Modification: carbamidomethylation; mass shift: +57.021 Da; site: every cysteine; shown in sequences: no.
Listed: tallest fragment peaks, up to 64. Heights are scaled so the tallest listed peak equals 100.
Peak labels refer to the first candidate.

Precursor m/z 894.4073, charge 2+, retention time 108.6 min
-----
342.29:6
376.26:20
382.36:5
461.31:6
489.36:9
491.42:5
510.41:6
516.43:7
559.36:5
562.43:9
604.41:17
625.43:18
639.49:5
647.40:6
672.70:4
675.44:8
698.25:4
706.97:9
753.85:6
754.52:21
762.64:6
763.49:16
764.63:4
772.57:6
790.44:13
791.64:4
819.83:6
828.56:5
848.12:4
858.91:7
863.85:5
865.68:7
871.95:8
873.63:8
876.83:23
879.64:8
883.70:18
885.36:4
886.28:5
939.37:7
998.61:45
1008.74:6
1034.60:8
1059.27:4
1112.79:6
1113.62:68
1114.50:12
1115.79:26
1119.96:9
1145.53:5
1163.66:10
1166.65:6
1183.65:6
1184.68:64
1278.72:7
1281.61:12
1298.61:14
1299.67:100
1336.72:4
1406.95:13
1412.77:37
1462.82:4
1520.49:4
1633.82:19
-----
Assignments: y3 +NLK[Label:13C(6)15N(2)] (382.36); y4 +Q (510.41); y5 +D (625.43); y6 +E (754.52); y7 +E (883.70); y8 +D (998.61); y9 +D (1113.62); y10 +A (1184.68); y11 +D (1299.67); y12 +L (1412.77); y12²⁺ (706.97); y13²⁺ +I (763.49); b3 +FDI (376.26); b4 +L (489.36); b5 +D (604.41); b6 +A (675.44); b7 +D (790.44); b9 +DE (1034.60); b10 +E (1163.66); b11 +D (1278.72); b14 +QNL (1633.82); y7-H2O (865.68); y10-H2O (1166.65); y11-H2O (1281.61); b7-H2O (772.57); b10-H2O (1145.53); a4 (461.31); a6 (647.40); b7 isotope (791.64); y9 isotope (1114.50)
Hits: {"FDILDADDEEDQNLK[Label:13C(6)15N(2)]": "99%"}
Molecular formula: C69[13C]6H114N16[15N]2O32
Calculated monoisotopic mass: 1786.7989 Da
Mass error: +0.7 ppm
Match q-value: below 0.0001
Protein: Probable DNA-directed RNA polymerase subunit delta (rpoE, A6QIX2)
Protein positions: 98-112
Organism: Staphylococcus aureus
Precursor neutral mass: 1786.800 Da
Order not shown by the fragments: F1-D2, N13-L14

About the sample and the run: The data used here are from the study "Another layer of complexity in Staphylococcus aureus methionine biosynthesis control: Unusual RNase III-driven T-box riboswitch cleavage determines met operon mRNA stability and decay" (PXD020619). The biological material was derived from Staphylococcus aureus subsp. aureus str. Newman. Digested with trypsin. The spectra were recorded with CID fragmentation. MS2 resolution: low (0.5 m/z tolerance).